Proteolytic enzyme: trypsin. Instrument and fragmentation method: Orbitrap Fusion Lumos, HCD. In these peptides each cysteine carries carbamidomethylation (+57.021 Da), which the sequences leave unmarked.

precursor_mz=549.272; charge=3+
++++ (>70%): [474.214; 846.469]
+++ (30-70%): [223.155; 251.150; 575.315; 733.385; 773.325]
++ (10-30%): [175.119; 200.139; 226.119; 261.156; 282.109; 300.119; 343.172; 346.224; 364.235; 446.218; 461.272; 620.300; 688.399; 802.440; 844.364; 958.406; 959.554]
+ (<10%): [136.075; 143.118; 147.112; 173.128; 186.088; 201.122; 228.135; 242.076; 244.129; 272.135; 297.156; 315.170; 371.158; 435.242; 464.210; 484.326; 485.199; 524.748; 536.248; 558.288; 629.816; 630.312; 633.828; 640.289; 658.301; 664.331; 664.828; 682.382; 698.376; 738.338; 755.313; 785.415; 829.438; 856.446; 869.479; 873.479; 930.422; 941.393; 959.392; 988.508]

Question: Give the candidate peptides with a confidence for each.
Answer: RDAMPSDANLNSINK
P(correct): 99%
Competing matches: -

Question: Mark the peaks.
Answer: 474.214 b4, 773.325 b7, 575.315 y5, 958.406 b9, 261.156 y2, 446.218 a4, 343.172 b3, 844.364 b8, 688.399 y6, 802.440 y7, 461.272 y4, 300.119 internal-PSD, 282.109 internal-PSD-H2O, 200.139 internal-NL-CO, 147.112 y1, 640.289 b6-H2O, 658.301 b6, 873.479 y8, 228.135 internal-NL, 988.508 y9, 558.288 y5-NH3, 536.248 b10++, 244.129 y2-NH3, 785.415 y7-NH3, 272.135 b2, 173.128 internal-SI-CO, 186.088 internal-AN, 755.313 b7-H2O, 856.446 y8-NH3, 485.199 internal-PSDAN, 201.122 internal-SI, 371.158 internal-PSDA
Probably co-isolated: HLIIGVSSDR (2+, m/z 548.81): 175.119 y1, 251.150 b2, 364.235 b3, 464.210 y4, 620.300 y6, 733.385 y7, 846.469 y8, 959.554 y9